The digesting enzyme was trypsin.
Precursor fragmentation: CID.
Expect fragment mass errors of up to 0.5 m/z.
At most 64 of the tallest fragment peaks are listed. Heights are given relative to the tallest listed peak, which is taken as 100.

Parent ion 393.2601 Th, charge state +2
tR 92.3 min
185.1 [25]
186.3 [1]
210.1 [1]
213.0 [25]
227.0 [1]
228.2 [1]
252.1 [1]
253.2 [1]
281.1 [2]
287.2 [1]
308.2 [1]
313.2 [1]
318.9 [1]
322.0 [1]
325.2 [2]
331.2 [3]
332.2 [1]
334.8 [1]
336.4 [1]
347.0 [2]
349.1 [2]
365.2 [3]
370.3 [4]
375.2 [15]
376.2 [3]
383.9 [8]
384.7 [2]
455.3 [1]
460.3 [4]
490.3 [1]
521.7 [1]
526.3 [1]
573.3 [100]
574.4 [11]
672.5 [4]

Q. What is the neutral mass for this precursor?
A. 784.506 Da, obtained as 2 × (m/z − 1.00728).

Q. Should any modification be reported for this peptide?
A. No, there is none to report.

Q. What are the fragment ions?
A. 331.2: y3 +ALK | 460.3: y4 +E | 573.3: y5 +I | 672.5: y6 +V | 213.0: b2 +LV | 185.1: a2 | 574.4: y5 M+1

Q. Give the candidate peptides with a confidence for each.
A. LVIEALK
Confidence: very strong
Also possible: n/a

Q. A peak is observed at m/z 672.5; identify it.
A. m/z 672.5 is due to y6, that is, the last 6 residues (VIEALK), charge 1+.

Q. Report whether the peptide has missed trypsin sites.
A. None present.